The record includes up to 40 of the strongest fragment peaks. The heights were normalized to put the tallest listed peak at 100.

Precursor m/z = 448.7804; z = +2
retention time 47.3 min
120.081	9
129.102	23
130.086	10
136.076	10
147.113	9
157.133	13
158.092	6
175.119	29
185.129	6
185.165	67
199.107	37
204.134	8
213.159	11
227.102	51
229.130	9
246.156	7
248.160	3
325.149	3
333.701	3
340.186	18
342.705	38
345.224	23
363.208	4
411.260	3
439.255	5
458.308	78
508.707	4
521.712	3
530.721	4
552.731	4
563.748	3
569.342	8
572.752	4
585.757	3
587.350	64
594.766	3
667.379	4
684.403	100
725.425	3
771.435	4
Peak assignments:
- 158.092: y1-NH3
- 175.119: y1
- 185.165: a2
- 199.107: internal-PE-CO
- 213.159: b2
- 227.102: internal-PE
- 229.130: y2-NH3
- 246.156: y2
- 333.701: y6-H2O++
- 340.186: internal-IPE
- 342.705: y6++
- 345.224: y3
- 411.260: a4
- 439.255: b4
- 458.308: y4
- 569.342: y5-H2O
- 587.350: y5
- 667.379: y6-NH3
- 684.403: y6
Rank 1: VIPEIVAR
Estimated confidence: 99%
Molecular formula: C41H73N11O11 | Calculated mass: 895.5491 Da | Precursor error: -3.2 ppm | Share of listed intensity explained: 81% | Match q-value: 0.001 | Residues whose order the peaks leave open: V1-I2

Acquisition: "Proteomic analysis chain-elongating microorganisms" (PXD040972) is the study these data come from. Sample details: organism: Clostridium kluyveri-dominated enrichment culture; material: cell pellet; medium: mineral medium. Protease used: trypsin. The fragmentation method was HCD, and the measurements were made on Q Exactive.